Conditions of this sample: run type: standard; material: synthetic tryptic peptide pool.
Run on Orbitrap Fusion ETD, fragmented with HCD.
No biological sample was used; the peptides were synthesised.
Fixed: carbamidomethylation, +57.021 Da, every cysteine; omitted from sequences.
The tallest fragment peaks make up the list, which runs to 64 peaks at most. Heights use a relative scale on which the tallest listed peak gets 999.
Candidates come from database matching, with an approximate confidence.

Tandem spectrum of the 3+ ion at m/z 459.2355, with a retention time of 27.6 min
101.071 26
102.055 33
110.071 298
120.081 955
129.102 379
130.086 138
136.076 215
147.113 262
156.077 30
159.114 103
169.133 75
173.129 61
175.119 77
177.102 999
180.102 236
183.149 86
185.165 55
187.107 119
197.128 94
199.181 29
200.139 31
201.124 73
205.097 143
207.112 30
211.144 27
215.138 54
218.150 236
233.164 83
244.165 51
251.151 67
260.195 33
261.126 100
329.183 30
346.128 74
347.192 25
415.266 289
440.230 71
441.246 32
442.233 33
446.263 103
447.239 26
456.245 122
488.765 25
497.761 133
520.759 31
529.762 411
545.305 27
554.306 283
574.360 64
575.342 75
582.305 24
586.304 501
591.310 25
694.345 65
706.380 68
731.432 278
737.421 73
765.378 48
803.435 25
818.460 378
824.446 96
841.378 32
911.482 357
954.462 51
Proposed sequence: GFLM[Oxidation]SSYKVEAK, firm
Mods: oxidation on M4; Theoretical neutral mass: 1374.6853 Da; Error: -0.5 ppm; Cleavages seen: 11 of 11; Neutral mass: 1374.685 Da; Specificity: one end was not made by the enzyme; Residues the ladder does not order: none
Matched peaks:
  177.102 a2
  120.081 F immonium
  586.304 y10(2+)
  529.762 y9(2+)
  129.102 y1-H2O
  911.482 y8
  554.306 y10-CH4SO(2+)
  147.113 y1
  218.150 y2
  136.076 Y immonium
  205.097 b2
  130.086 y1-NH3
  497.761 y9-CH4SO(2+)
  456.245 y8(2+)
  446.263 y4
  261.126 int. LM[Oxidation]
  824.446 y7
  737.421 y6
  201.124 y2-NH3
  440.230 y11(3+)
  574.360 y5
  102.055 E immonium
  200.139 y2-H2O
  520.759 y9-H2O(2+)
  329.183 y3-H2O
  447.239 y8-H2O(2+)
  347.192 y3